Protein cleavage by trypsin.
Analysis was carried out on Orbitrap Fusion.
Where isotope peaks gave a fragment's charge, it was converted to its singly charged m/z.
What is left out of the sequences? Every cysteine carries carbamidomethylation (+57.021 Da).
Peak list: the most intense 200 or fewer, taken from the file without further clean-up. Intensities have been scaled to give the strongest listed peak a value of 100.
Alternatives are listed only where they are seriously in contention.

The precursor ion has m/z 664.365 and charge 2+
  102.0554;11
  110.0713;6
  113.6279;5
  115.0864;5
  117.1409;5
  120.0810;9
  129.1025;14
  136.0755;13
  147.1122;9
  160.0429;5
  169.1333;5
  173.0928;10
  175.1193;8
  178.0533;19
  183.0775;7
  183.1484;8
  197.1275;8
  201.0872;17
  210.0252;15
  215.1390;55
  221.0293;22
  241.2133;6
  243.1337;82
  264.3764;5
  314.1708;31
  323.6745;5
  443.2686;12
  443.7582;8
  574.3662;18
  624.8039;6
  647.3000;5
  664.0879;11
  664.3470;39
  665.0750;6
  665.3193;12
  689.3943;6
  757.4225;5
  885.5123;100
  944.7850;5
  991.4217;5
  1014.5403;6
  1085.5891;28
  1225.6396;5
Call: LEAEPVDTGLRK
Probability: 99%
PTMs: none
Elemental formula: C57H98N16O20
Explained intensity: 60%
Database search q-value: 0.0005
Observed mass: 1326.715 Da
Peak labels: 102.0554: Imm-E, 129.1025: y1-H2O+, 147.1122: y1+, 169.1333: int. PV-CO, 173.0928: int. EA-CO, 183.0775: int. EA-H2O, 197.1275: int. PV, 201.0872: int. EA, 215.1390: a2+, 243.1337: b2+, 314.1708: b3+, 574.3662: y5+, 689.3943: y6+, 885.5123: y8+, 1085.5891: y10+